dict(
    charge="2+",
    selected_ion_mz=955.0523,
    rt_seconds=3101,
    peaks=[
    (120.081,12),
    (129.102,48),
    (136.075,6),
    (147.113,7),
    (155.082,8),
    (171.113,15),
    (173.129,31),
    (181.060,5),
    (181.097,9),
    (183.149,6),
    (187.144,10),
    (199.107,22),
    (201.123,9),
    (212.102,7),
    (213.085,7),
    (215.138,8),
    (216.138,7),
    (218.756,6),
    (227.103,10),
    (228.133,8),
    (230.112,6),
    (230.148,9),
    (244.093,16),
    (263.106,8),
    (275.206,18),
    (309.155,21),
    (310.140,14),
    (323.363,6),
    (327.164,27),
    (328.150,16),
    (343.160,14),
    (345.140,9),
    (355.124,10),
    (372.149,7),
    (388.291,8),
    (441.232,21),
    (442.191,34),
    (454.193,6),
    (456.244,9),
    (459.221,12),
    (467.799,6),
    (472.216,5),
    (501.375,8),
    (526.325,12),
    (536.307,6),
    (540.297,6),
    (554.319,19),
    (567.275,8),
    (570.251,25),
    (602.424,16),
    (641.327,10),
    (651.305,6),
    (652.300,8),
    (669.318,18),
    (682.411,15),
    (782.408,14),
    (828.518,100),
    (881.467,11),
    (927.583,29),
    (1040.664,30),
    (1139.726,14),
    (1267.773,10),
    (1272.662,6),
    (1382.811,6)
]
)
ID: TVPTQDQVLVPETLLKK
Estimated confidence: confident, 99%
Other contenders: nothing close
Mods: none
Formula: C86H149N21O27
Monoisotopic mass: 1908.0932 Da
Cleavages seen: 12 of 16
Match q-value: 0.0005
Measured neutral mass: 1908.090 Da
Order taken from the database: T1-V2, P3-Q5, P11-E12
Marked peaks:
147.113 → y1
275.206 → y2
388.291 → y3
501.375 → y4
602.424 → y5
828.518 → y7
927.583 → y8
1040.664 → y9
1139.726 → y10
1267.773 → y11
1382.811 → y12
201.123 → b2
129.102 → y1-H2O
173.129 → a2
309.155 → internal PTQ-H2O
310.140 → internal PET-H2O
327.164 → internal PTQ
328.150 → internal PET
343.160 → internal DQV
345.140 → internal TQD
372.149 → internal QDQ
441.232 → internal PETL
442.191 → internal PTQD
456.244 → internal DQVL
554.319 → internal PETLL
570.251 → internal PTQDQ
669.318 → internal PTQDQV
682.411 → internal PETLLK

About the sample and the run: Proteins were proteolysed with trypsin. The mass spectrometer was Q Exactive HF.